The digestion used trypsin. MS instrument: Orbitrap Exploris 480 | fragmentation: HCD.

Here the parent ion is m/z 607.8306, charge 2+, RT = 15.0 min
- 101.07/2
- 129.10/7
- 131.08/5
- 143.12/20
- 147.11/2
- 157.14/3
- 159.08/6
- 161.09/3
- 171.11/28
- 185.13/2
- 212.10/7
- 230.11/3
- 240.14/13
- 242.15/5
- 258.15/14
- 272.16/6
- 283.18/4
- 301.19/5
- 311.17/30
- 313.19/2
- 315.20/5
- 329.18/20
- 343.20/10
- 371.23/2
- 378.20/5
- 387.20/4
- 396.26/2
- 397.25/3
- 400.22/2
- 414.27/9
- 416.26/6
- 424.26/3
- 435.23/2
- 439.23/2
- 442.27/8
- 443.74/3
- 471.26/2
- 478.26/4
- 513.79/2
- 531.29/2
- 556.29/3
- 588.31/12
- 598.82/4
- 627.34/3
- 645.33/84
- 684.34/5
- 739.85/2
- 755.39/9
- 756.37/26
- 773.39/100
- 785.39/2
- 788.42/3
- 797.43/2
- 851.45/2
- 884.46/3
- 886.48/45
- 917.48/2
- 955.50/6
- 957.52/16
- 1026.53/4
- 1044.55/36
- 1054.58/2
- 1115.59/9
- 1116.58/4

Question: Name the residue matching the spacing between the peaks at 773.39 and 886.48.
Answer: The two peaks differ by 113.09; this matches leucine or isoleucine (L/I), residue mass 113.08.

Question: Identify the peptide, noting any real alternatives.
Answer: VASAIQGGN[+0.9840]RVAA (near certain, 99%)

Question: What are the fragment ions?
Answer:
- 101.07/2 [imm(Q)]
- 129.10/7 [n/a]
- 131.08/5 [int(AS-28)]
- 143.12/20 [a2]
- 147.11/2 [n/a]
- 157.14/3 [int(AI-28)]
- 159.08/6 [int(AS)]
- 161.09/3 [y2]
- 171.11/28 [b2]
- 185.13/2 [int(AI)]
- 212.10/7 [int(ASA-18)]
- 230.11/3 [int(ASA)]
- 240.14/13 [b3-18]
- 242.15/5 [y3-18]
- 258.15/14 [b3]
- 272.16/6 [int(SAI)]
- 283.18/4 [n/a]
- 301.19/5 [a4]
- 311.17/30 [b4-18]
- 313.19/2 [int(AIQ)]
- 315.20/5 [n/a]
- 329.18/20 [b4]
- 343.20/10 [int(ASAI)]
- 371.23/2 [n/a]
- 378.20/5 [n/a]
- 387.20/4 [y8^2]
- 396.26/2 [n/a]
- 397.25/3 [n/a]
- 400.22/2 [int(SAIQ)]
- 414.27/9 [a5]
- 416.26/6 [y4]
- 424.26/3 [b5-18]
- 435.23/2 [y9-17^2]
- 439.23/2 [n/a]
- 442.27/8 [b5]
- 443.74/3 [y9^2]
- 471.26/2 [n/a]
- 478.26/4 [b10^2]
- 513.79/2 [n/a]
- 531.29/2 [y5]
- 556.29/3 [n/a]
- 588.31/12 [y6]
- 598.82/4 [p-18^2]
- 627.34/3 [n/a]
- 645.33/84 [y7]
- 684.34/5 [n/a]
- 739.85/2 [n/a]
- 755.39/9 [n/a]
- 756.37/26 [y8-17]
- 773.39/100 [y8]
- 785.39/2 [n/a]
- 788.42/3 [n/a]
- 797.43/2 [n/a]
- 851.45/2 [n/a]
- 884.46/3 [n/a]
- 886.48/45 [y9]
- 917.48/2 [n/a]
- 955.50/6 [b10]
- 957.52/16 [y10]
- 1026.53/4 [y11-18]
- 1044.55/36 [y11]
- 1054.58/2 [b11]
- 1115.59/9 [y12]
- 1116.58/4 [n/a]

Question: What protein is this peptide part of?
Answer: Hydrogenase iron-sulfur subunit (C3Y92_00570, A0A4P6HF81, Solidesulfovibrio carbinolicus), residues 149 to 161.

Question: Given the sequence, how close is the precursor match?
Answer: Error +4.2 ppm vs. calculated m/z 607.8280.